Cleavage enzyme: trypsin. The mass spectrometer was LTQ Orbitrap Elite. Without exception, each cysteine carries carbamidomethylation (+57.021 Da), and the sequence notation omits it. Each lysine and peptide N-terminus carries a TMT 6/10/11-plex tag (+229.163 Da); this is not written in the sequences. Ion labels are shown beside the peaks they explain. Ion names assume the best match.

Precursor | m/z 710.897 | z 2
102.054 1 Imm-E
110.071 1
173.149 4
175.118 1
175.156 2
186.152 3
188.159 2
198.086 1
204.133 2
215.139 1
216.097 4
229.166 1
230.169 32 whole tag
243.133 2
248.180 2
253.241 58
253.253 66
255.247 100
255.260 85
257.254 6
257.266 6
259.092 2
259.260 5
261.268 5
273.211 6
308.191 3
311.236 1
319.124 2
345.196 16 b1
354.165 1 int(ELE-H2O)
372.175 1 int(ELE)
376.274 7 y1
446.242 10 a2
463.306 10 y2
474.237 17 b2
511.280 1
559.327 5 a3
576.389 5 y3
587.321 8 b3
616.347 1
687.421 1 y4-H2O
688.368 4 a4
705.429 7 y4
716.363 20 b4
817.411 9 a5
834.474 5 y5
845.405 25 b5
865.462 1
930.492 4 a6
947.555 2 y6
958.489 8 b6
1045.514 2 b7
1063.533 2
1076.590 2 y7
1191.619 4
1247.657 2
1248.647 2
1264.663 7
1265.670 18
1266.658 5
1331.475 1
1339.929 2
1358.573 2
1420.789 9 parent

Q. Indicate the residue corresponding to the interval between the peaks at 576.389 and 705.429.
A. Gap of 129.040 observed, consistent with residue mass 129.043 for glutamate (E).

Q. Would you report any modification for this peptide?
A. The answer is no.

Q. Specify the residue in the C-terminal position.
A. It is lysine (K).

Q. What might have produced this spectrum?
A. DELEELSK, very strong

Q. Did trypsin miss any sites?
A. Zero.

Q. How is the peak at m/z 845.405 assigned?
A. That's b5 at m/z 845.405, in other words the first 5 residues (DELEE), charge 1+.

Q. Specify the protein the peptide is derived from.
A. Hypoxia up-regulated protein 1 (MGAL_10B092176A, A0A8B6D4X4), residues 337 to 344.